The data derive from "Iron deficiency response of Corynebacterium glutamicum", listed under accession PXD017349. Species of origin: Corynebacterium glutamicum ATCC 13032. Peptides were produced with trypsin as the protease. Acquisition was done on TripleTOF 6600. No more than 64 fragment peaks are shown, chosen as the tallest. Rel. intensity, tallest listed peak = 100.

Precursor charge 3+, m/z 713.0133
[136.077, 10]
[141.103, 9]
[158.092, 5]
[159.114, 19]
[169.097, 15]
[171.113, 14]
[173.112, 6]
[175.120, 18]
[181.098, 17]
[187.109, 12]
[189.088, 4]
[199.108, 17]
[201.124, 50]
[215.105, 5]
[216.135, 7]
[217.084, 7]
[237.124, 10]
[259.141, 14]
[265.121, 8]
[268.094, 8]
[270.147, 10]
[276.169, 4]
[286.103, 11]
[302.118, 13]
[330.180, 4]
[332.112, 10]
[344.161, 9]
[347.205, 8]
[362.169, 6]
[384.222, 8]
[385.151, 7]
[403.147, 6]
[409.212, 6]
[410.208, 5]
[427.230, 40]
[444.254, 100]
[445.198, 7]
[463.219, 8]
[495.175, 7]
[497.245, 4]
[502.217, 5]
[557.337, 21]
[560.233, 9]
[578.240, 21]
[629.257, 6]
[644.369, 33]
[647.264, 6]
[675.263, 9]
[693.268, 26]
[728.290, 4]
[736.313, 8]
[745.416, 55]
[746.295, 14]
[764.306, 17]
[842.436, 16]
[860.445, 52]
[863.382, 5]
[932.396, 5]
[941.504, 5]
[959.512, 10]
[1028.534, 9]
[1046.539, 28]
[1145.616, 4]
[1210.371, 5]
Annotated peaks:
  175.120 y1
  276.169 y2
  347.205 y3
  444.254 y4
  557.337 y5
  644.369 y6
  745.416 y7
  860.445 y8
  959.512 y9
  1046.539 y10
  1145.616 y11
  158.092 y1-17
  259.141 y2-17
  330.180 y3-17
  427.230 y4-17
  842.436 y8-18
  941.504 y9-18
  1028.534 y10-18
  409.212 b4-18
  201.124 a2
  141.103 int(PA-28)
  159.114 int(VS-28)
  169.097 int(PA)
  171.113 int(AV)
  181.098 int(PT-18)
  187.109 int(VS)
  189.088 int(TS)
  199.108 int(PT)
  344.161 int(PTY-18)
  362.169 int(PTY)
  403.147 int(TDDA)
  463.219 int(PTYT)
  578.240 int(PTYTD)
  693.268 int(PTYTDD)
  136.077 imm(Y)
Putative peptide: DLPTYTDDAVSVDTSIPATR
Confidence: near certain, 99%
Lower-ranked matches: n/a
Modified residues: none | Chemical formula: C91H145N23O36 | Monoisotopic mass: 2136.0223 Da | Error: -2.0 ppm | Matched intensity: 75% | Bond coverage: 11 of 19 | Protein match: Aconitate hydratase A (acn, Q8NQ98) | Observed mass: 2136.018 Da | Order not shown by the fragments: D1-A9